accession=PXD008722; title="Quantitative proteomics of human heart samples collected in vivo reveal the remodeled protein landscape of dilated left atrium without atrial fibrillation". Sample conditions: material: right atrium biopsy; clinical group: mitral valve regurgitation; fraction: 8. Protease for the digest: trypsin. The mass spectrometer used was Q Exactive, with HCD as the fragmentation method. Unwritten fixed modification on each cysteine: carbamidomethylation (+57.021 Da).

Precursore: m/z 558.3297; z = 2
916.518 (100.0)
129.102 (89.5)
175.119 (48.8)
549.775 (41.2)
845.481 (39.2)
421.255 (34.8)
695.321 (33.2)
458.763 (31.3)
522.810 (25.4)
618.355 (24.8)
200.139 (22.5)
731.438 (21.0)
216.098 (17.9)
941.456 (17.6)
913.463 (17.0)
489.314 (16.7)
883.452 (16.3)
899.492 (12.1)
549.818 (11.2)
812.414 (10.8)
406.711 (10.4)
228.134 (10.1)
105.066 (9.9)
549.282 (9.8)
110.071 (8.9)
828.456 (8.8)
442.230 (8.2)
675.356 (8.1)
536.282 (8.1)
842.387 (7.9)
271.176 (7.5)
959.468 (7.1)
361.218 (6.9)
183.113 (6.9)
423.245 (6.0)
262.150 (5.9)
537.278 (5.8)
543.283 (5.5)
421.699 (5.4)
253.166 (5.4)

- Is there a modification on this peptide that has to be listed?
  None.

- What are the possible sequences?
  1. AKANLEKVSR [very strong]

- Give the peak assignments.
  175.119 y1+
183.113 b2-NH3+
200.139 b2+
228.134 int(NL)
253.166 b3-H2O+
262.150 y2+
271.176 b3+
361.218 y3+
423.245 y7++
458.763 y8++
489.314 y4+
522.810 y9++
549.818 parent-NH3++
618.355 y5+
731.438 y6+
828.456 y7-NH3+
845.481 y7+
899.492 y8-NH3+
916.518 y8+

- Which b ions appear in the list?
  b2 and b3.